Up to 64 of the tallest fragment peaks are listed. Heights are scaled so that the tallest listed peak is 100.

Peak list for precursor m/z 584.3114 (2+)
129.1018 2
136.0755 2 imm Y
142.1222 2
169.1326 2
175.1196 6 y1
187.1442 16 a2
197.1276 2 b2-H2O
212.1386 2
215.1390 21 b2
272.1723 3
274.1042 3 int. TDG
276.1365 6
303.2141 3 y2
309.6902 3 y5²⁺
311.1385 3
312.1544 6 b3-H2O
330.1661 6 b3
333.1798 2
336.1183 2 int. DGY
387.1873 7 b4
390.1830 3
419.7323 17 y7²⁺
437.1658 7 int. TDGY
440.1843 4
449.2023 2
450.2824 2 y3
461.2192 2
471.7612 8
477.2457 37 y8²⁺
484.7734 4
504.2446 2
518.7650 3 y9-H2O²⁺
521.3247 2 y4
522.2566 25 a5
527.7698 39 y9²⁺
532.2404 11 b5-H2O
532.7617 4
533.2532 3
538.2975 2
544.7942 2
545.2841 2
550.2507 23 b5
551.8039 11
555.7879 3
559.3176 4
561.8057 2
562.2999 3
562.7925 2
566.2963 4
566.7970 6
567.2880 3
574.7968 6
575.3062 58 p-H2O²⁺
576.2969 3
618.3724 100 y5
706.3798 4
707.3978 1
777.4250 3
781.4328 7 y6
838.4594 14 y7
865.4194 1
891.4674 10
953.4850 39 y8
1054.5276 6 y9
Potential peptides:
* LTDGYPAFKR: 0.99
Monoisotopic mass: 1166.6084 Da
Precursor mass error: -0.1 ppm
Bonds covered: 9 of 9
Precursor neutral mass: 1166.608 Da
Stretches of unproven order: none

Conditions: Experimental condition: run type: standard. Which fragmentation method? HCD. No biological sample was used; the peptides were synthesised.